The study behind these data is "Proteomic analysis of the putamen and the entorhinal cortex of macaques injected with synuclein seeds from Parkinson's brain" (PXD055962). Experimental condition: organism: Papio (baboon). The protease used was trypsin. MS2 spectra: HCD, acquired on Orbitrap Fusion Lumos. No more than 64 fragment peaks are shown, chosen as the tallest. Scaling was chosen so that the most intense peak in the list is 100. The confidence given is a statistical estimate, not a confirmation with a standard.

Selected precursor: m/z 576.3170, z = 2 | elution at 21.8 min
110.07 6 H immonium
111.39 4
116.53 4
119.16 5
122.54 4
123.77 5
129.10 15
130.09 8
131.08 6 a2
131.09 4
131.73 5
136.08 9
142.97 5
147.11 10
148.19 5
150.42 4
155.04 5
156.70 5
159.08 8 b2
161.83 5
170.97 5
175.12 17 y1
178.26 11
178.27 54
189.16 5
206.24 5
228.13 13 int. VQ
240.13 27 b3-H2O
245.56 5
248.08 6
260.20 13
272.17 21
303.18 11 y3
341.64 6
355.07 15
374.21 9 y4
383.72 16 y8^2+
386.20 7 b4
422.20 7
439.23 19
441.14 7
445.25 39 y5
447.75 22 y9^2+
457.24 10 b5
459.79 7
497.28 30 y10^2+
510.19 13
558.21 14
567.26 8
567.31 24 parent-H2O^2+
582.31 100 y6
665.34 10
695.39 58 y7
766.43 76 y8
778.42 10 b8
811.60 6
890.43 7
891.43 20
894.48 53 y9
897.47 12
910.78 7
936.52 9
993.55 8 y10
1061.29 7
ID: GTVQALHAAGAR, 0.99
Mass error: -1.1 ppm | Intensity explained: 58% | Backbone bonds with an ion: 9 of 11 | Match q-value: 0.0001 | Source protein: L-xylulose reductase (DCXR, A0A2I3LYW9) | Location: 22-33 | Precursor neutral mass: 1150.619 Da | Order not fixed by the main ion series: G1-T2, G10-A11